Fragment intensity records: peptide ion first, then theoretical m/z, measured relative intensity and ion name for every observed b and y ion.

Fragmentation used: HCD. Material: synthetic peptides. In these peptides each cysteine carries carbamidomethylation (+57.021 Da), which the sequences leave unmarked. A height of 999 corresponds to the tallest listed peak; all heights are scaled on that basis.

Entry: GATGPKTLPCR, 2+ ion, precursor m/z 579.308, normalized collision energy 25
129.066 10 b2
175.119 180 y1
230.114 50 b3
287.135 40 b4
335.150 20 y2
384.188 10 b5
387.718 10 y6²⁺
432.202 350 y3
436.245 380 y7²⁺
464.755 579 y8²⁺
512.283 60 b6
515.279 999 y9²⁺
545.286 200 y4
550.798 90 y10²⁺
613.330 100 b7
646.334 370 y5
726.414 280 b8
774.429 60 y6
823.467 10 b9
871.482 230 y7
928.503 90 y8
983.498 100 b10
1029.551 20 y9

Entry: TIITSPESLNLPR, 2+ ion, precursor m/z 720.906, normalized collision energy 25
215.139 659 b2
272.172 100 y2
328.223 190 b3
385.256 20 y3
429.271 100 b4
463.259 220 y8²⁺
499.299 60 y4
506.775 160 y9²⁺
516.303 50 b5
557.299 30 y10²⁺
612.383 20 y5
613.841 200 y11²⁺
699.415 60 y6
828.457 30 y7
925.510 999 y8
1012.542 420 y9
1113.590 659 y10
1169.641 20 b11
1226.674 280 y11

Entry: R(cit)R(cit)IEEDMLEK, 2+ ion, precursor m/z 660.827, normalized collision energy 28
147.113 100 y1
276.155 100 y2
315.178 60 b2
389.239 70 y3
428.262 20 b3
447.200 10 y7²⁺
503.742 210 y8²⁺
520.280 120 y4
523.253 50 b8²⁺
582.284 70 y9²⁺
635.307 180 y5
764.349 360 y6
893.392 889 y7
1006.476 999 y8
1163.561 20 y9

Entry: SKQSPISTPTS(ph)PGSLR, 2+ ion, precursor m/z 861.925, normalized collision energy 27
175.119 100 y1
216.134 210 b2
288.203 60 y2
344.193 250 b3
375.235 50 y3
431.225 450 b4
528.278 30 b5
529.309 999 y5
641.362 230 b6
646.816 120 y12²⁺
690.332 70 y13²⁺
728.394 160 b7
754.361 170 y14²⁺
797.355 10 y7
818.409 40 y15²⁺
829.441 480 b8
894.408 689 y8
926.494 20 b9
995.456 190 y9
1027.542 40 b10
1082.488 320 y10
1195.572 90 y11
1292.625 539 y12
1348.614 30 b13
1379.657 220 y13
1548.731 20 b15

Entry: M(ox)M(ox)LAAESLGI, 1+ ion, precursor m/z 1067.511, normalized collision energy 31
189.123 30 y2
295.078 989 b2
408.162 999 b3
479.199 949 b4
550.236 460 b5
679.279 280 b6
766.311 150 b7
879.395 40 b8
936.417 40 b9

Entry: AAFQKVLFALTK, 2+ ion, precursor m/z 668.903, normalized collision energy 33
143.081 200 b2
147.113 430 y1
248.160 929 y2
290.150 310 b3
361.245 300 y3
418.208 200 b4
432.282 350 y4
453.266 30 b8²⁺
460.302 70 y8²⁺
488.784 40 b9²⁺
524.332 90 y9²⁺
545.326 10 b10²⁺
546.303 110 b5
579.350 440 y5
595.850 40 b11²⁺
597.866 589 y10²⁺
633.384 270 y11²⁺
645.372 370 b6
692.434 669 y6
758.456 220 b7
791.503 999 y7
905.524 160 b8
919.598 999 y8
976.561 330 b9
1047.656 310 y9
1089.646 150 b10
1190.693 40 b11
1194.724 140 y10

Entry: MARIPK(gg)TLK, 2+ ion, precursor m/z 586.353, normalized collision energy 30
147.113 999 y1
203.085 100 b2
260.197 400 y2
359.186 290 b3
361.245 250 y3
406.234 80 b6²⁺
456.758 260 b7²⁺
472.270 460 b4
513.300 360 b8²⁺
520.832 70 y8²⁺
569.323 190 b5
700.435 450 y5
811.461 480 b6
813.519 190 y6
912.508 490 b7
1025.592 979 b8

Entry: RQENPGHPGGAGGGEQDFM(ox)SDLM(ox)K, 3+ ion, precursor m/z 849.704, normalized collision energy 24
147.113 29 y1
294.148 86 y2
407.232 114 y3
410.196 314 b7²⁺
414.210 29 b3
487.234 57 b9²⁺
515.744 57 b10²⁺
528.253 57 b4
551.263 143 b11²⁺
579.774 114 b12²⁺
608.284 57 b13²⁺
609.291 57 y5
636.795 29 b14²⁺
682.327 86 b6
701.316 143 b15²⁺
765.346 57 b16²⁺
819.386 828 b7
822.859 257 b17²⁺
864.864 999 y17²⁺
896.393 57 b18²⁺
903.395 86 y7
969.911 57 b19²⁺
1010.430 86 y20²⁺
1018.422 29 y8
1070.941 200 b21²⁺
1127.483 86 b22²⁺
1146.481 29 y9
1201.000 57 b23²⁺
1446.588 57 y13
1728.720 57 y17

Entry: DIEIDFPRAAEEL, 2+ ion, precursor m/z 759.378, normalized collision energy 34
132.102 205 y1
229.118 999 b2
261.145 26 y2
358.161 897 b3
471.245 51 b4
586.272 26 b5
688.362 77 y6
785.415 845 y7
932.484 897 y8
986.494 26 b8
1047.510 999 y9
1128.568 51 b10
1160.595 461 y10
1257.611 77 b11
1289.637 256 y11

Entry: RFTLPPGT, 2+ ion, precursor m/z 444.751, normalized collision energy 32
120.066 130 y1
274.140 120 y3
371.193 250 y4
405.224 140 b3
518.309 999 b4
615.361 60 b5
769.436 80 b7

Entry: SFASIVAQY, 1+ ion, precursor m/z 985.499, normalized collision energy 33
182.081 48 y1
235.108 999 b2
306.145 951 b3
310.140 238 y2
381.177 95 y3
393.177 833 b4
480.245 48 y4
506.261 333 b5
605.329 143 b6
676.366 48 b7

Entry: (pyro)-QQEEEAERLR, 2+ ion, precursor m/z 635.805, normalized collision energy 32
175.119 999 y1
240.098 899 b2
288.203 360 y2
322.696 809 y5²⁺
369.140 589 b3
387.217 799 y6²⁺
444.304 330 y3
451.738 889 y7²⁺
498.183 360 b4
516.259 200 y8²⁺
573.347 60 y4
644.384 110 y5
698.263 110 b6
983.406 340 b8
1096.491 320 b9